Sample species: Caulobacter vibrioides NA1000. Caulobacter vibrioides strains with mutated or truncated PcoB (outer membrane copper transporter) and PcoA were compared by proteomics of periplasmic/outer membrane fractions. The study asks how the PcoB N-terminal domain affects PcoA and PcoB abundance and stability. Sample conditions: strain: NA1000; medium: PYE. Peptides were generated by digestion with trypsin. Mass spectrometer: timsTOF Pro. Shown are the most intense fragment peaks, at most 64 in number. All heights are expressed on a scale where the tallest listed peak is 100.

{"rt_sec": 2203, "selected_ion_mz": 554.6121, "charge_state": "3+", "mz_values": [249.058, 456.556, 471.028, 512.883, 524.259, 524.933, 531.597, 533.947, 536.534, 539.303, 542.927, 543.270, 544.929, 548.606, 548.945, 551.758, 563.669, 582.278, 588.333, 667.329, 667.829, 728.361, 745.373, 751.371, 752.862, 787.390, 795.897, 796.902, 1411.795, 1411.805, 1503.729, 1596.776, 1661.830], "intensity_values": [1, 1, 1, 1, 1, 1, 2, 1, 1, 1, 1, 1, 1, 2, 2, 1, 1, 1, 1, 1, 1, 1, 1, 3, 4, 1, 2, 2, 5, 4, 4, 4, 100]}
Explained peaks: parent+ 1661.830 | y14+ 1503.729 | parent-NH3+++ 548.945 | y15++ 795.897 | parent-H2O+++ 548.606 | y10++ 582.278 | y12++ isotope 667.829 | y15-NH3++ 787.390 | y12++ 667.329
Sequence: ASGLGLNPVVEGQNLR plus a calcium ion in place of two protons (+37.947 Da), site not determined
P(correct): 0.40
Competing matches: other 0.60